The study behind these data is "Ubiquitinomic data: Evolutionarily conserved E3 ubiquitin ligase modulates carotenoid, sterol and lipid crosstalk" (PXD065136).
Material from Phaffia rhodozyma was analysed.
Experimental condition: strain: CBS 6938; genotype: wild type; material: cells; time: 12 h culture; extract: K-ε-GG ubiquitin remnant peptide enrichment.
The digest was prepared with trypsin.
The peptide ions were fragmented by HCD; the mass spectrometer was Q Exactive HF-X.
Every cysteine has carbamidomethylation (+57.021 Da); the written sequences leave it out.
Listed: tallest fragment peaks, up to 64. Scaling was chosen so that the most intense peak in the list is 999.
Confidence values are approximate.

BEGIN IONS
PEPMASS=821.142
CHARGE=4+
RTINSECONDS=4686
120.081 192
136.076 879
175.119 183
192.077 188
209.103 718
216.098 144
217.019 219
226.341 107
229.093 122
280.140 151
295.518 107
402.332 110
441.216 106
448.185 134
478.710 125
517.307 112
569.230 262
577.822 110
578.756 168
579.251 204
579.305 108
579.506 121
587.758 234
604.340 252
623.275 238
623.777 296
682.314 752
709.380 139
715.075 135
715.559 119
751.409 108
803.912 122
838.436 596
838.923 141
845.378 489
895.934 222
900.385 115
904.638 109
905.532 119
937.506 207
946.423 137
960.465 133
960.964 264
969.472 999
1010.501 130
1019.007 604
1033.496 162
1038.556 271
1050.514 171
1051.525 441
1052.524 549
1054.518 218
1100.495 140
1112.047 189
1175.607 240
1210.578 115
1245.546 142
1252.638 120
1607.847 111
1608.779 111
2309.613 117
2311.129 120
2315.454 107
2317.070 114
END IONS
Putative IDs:
1) AHASSDLYTNNAVFDEEK[GG]HTVSFSTLQR: 99%
Monoisotopic mass: 3280.5385 Da
Bond coverage: 19 of 27
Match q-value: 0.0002
Protein match: UDP-glucuronate decarboxylase (A0A0F7SHV6)
Residues: 49-76
Measured neutral mass: 3280.539 Da
Interpreted peaks: y1 +R 175.119; y4 +TLQ 517.307; y5 +S 604.340; y6 +F 751.409; y7 +S 838.436; y8 +V 937.506; y9 +T 1038.556; y10 +H 1175.607; y11²⁺ +K[GG] 709.380; y14²⁺ +DEE 895.934; y15²⁺ +F 969.472; y16²⁺ +V 1019.007; y17²⁺ +A 1054.518; b2 +AH 209.103; b3 +A 280.140; b6 +SSD 569.230; b7 +L 682.314; b8 +Y 845.378; b9 +T 946.423; b11²⁺ +NN 587.758; b12 +A 1245.546; b12²⁺ 623.275; y10-H2O²⁺ 579.305; y15-H2O²⁺ 960.465; y15-NH3²⁺ 960.964; y20-NH3²⁺ 1210.578; b11-H2O²⁺ 578.756; b11-NH3²⁺ 579.251; internal-TN 216.098; internal-NN 229.093; imm. F 120.081; imm. Y 136.076; b12²⁺ 13C 623.777